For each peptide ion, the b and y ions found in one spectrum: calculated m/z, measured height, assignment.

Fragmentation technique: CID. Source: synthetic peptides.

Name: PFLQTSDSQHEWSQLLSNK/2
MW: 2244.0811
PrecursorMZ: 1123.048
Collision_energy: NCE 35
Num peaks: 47
348.19 9 y3
358.21 3 b3
461.27 15 y4
486.27 11 b4
552.79 1 y9^2
571.27 1 b10^2
574.36 13 y5
587.32 5 b5
621.32 2 y10^2
635.79 1 b11^2
674.35 3 b6
685.35 5 y11^2
702.41 6 y6
728.83 4 b12^2
728.86 4 y12^2
772.34 7 b13^2
786.38 1 y13^2
789.38 52 b7
789.45 52 y7
836.37 12 b14^2
876.41 4 b8
880.42 8 y15^2
892.92 23 b15^2
944.45 6 y16^2
949.46 10 b16^2
975.53 43 y8
992.97 9 b17^2
1000.99 30 y17^2
1004.47 9 b9
1050.00 8 b18^2
1074.52 11 y18^2
1104.57 68 y9
1141.53 15 b10
1241.63 41 y10
1270.57 35 b11
1369.69 7 y11
1456.65 100 b12
1456.72 100 y12
1543.68 13 b13
1571.74 15 y13
1658.78 29 y14
1671.74 18 b14
1759.82 24 y15
1784.82 28 b15
1887.88 3 y16
1897.91 35 b16
1984.94 4 b17

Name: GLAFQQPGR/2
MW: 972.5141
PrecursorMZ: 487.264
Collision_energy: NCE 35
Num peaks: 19
171.11 16 b2
175.12 2 y1
229.13 1 y4^2
232.14 3 y2
242.15 29 b3
293.16 7 y5^2
329.19 100 y3
366.69 26 y6^2
389.22 25 b4
402.21 82 y7^2
457.25 73 y4
458.75 7 y8^2
517.28 29 b5
585.31 73 y5
645.34 47 b6
732.38 54 y6
742.39 2 b7
799.41 3 b8
803.42 36 y7

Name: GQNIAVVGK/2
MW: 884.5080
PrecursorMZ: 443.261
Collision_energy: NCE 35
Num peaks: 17
147.11 2 y1
186.09 35 b2
204.13 28 y2
237.16 1 y5^2
300.13 12 b3
303.20 33 y3
350.72 1 y7^2
402.27 16 y4
413.21 34 b4
473.31 69 y5
484.25 8 b5
583.32 19 b6
586.39 23 y6
682.39 23 b7
700.44 100 y7
739.41 3 b8
828.49 1 y8

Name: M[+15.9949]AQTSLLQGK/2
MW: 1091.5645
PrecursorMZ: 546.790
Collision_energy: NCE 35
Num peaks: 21
204.13 30 y2
219.08 25 b2
279.68 1 y5^2
323.20 1 y6^2
332.19 32 y3
347.14 38 b3
373.72 1 y7^2
437.75 5 y8^2
445.28 41 y4
448.19 26 b4
473.27 1 y9^2
535.22 6 b5
558.36 21 y5
645.39 44 y6
648.30 13 b6
746.44 100 y7
761.39 25 b7
874.50 71 y8
889.44 39 b8
945.54 8 y9
946.47 11 b9

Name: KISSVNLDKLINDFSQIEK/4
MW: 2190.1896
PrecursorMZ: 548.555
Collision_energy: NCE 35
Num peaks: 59
165.11 1 b3^2
195.12 1 y3^2
208.63 1 b4^2
242.19 2 b2
258.16 5 b5^2
259.15 2 y4^2
276.16 3 y2
302.67 6 y5^2
315.18 6 b6^2
329.19 1 b9^3
329.22 1 b3
376.20 9 y6^2
389.24 6 y3
404.58 1 b11^3
416.25 7 b4
429.24 2 b8^2
433.72 5 y7^2
442.60 5 b12^3
445.58 1 y11^3
480.94 10 b13^3
493.29 1 b9^2
515.32 45 b5
517.30 11 y4
521.62 8 y13^3
529.96 7 b14^3
547.28 1 y9^2
549.83 1 b10^2
559.63 53 y14^3
592.66 1 y15^3
601.66 1 b16^3
603.82 1 y10^2
604.33 91 y5
606.37 43 b11^2
621.67 1 y16^3
629.36 17 b6
639.35 6 b17^3
650.68 2 y17^3
663.39 6 b12^2
688.37 2 y18^3
720.91 100 b13^2
725.38 44 y12^2
742.45 1 b7
751.40 13 y6
781.92 29 y13^2
794.44 6 b14^2
837.96 1 b15^2
838.95 32 y14^2
857.47 1 b8
866.43 7 y7
888.48 1 y15^2
901.99 12 b16^2
958.53 3 b17^2
975.51 1 y17^2
980.47 1 y8
985.57 1 b9
1023.05 1 b18^2
1093.55 1 y9
1098.65 1 b10
1211.74 1 b11

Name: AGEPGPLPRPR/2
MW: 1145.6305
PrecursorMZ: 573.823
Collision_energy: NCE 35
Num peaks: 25
175.12 1 y1
258.11 2 b3
272.17 2 y2
319.71 1 y5^2
355.16 1 b4
368.23 3 y6^2
396.75 2 y7^2
412.18 1 b5
428.27 2 y3
438.24 1 b9^2
445.27 100 y8^2
486.77 2 b10^2
509.24 5 b6
525.33 7 y4
538.30 3 y10^2
622.32 4 b7
638.41 1 y5
719.37 1 b8
735.46 2 y6
792.48 2 y7
875.47 3 b9
889.54 2 y8
972.53 2 b10
1018.58 1 y9
1075.60 1 y10

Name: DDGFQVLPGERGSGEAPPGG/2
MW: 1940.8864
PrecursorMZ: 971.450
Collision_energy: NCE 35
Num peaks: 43
288.08 1 b3
327.17 23 y4
398.20 5 y5
435.15 1 b4
507.24 1 y11^2
527.25 1 y6
563.21 3 b5
584.27 1 y7
584.27 1 y13^2
636.30 1 b12^2
640.82 1 y14^2
662.28 14 b6
671.30 1 y8
690.35 1 y15^2
708.33 1 b14^2
728.32 1 y9
754.38 4 y16^2
772.85 1 b15^2
775.36 39 b7
808.37 1 b16^2
827.91 1 y17^2
856.90 12 b17^2
872.41 1 b8
884.42 5 y10
905.42 3 b18^2
913.94 4 y19^2
929.44 1 b9
933.93 6 b19^2
1013.46 1 y11
1058.48 2 b10
1070.49 2 y12
1167.54 100 y13
1214.58 2 b11
1271.60 1 b12
1280.62 27 y14
1358.63 3 b13
1379.69 5 y15
1415.66 1 b14
1507.75 1 y16
1544.70 6 b15
1615.73 41 b16
1654.82 1 y17
1712.79 1 b17

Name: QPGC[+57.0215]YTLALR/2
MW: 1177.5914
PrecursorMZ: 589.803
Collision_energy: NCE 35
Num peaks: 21
175.12 17 y1
226.12 1 b2
283.14 10 b3
288.20 43 y2
359.24 76 y3
368.72 1 y6^2
443.17 4 b4
448.74 2 y7^2
472.32 51 y4
477.25 26 y8^2
525.77 6 y9^2
573.37 100 y5
606.23 1 b5
707.28 1 b6
736.44 82 y6
820.37 1 b7
891.40 1 b8
896.47 1 y7
953.49 14 y8
1004.49 1 b9
1050.54 1 y9

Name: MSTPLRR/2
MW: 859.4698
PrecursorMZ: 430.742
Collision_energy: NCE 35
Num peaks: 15
175.12 90 y1
219.08 14 b2
271.18 100 y4^2
320.13 8 b3
321.71 57 y5^2
331.22 11 y2
343.69 13 b6^2
365.22 31 y6^2
417.18 12 b4
444.30 7 y3
530.26 9 b5
541.36 72 y4
642.40 15 y5
686.37 92 b6
729.44 14 y6